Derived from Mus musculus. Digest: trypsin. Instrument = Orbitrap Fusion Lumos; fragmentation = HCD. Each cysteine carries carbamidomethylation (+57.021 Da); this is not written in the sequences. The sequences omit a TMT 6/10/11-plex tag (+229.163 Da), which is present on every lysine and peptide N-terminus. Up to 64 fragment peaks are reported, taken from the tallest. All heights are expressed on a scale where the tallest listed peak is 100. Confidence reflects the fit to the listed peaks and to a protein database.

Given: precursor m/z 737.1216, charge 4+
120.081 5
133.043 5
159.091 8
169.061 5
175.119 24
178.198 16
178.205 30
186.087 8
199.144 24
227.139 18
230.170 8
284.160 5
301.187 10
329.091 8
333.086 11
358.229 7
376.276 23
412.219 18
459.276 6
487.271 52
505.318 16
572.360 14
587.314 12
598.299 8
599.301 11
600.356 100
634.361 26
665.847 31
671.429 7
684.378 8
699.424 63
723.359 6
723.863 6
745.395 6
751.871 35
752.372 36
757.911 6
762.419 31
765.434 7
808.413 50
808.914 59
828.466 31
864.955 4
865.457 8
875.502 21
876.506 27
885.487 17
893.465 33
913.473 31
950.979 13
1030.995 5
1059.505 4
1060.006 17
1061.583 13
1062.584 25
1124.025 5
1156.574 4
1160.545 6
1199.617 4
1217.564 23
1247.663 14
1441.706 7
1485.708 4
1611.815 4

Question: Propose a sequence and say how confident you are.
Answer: GAELVEGCDGILGDNFRPTQPLSDR, probability 99%

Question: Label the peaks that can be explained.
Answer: 600.36: b4, 699.42: b5, 808.91: y14++ isotope, 487.27: b3, 808.41: y14++, 752.37: y13++ isotope, 751.87: y13++, 893.47: y16++, 828.47: b6, 913.47: y8, 665.85: y11++, 175.12: y1, 1217.56: b10, 885.49: b7, 572.36: a4, 950.98: y17++, 587.31: y5, 333.09: int GCD, 865.46: y15++ isotope, 230.17: cleaved tag, 358.23: b2, 671.43: a5, 1160.55: b9, 459.28: a3, 723.86: y12++ isotope, 723.36: y12++, 1031.00: y18++, 133.04: immonium C(cam), 120.08: immonium F, 1124.03: y20++, 1199.62: y10-NH3, 1059.51: y19++, 864.96: y15++, 1485.71: y13-NH3